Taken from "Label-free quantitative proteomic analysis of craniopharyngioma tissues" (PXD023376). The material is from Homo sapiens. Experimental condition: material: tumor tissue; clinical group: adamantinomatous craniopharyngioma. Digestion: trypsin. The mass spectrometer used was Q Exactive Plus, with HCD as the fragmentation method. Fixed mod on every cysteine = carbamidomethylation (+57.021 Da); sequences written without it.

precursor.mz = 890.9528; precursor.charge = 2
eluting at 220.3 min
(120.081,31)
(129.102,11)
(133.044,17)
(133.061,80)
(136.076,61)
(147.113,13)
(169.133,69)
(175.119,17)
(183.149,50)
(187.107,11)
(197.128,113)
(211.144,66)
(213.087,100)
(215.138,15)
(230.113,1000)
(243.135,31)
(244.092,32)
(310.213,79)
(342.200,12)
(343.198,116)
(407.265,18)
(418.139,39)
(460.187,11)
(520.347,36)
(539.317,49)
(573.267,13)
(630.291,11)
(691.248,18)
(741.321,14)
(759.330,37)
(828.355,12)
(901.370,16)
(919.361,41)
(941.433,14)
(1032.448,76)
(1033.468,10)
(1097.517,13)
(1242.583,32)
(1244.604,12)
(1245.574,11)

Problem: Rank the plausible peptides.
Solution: ELVCAGECLPLPVLPN - high

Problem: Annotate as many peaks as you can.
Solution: {"y2": 230.11, "y3": 343.20, "int(PV)": 197.13, "y2-NH3": 213.09, "y1": 133.06, "int(LPV)": 310.21, "b9": 1032.45, "int(PV-CO)": 169.13, "int(LP)": 211.14, "int(LP-CO)": 183.15, "y5": 539.32, "b8": 919.36, "int(CAGE)": 418.14, "b7": 759.33, "int(PLPVL)": 520.35, "b11": 1242.58, "b2": 243.14, "int(PLPV)": 407.27, "imm(C(cam))": 133.04, "a2": 215.14, "b7-H2O": 741.32, "b5": 573.27, "b3": 342.20, "int(GECL)": 460.19, "b6": 630.29}

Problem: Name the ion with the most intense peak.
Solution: The peak at m/z 230.113 belongs to y2, i.e. the last 2 residues (PN), charge 1+.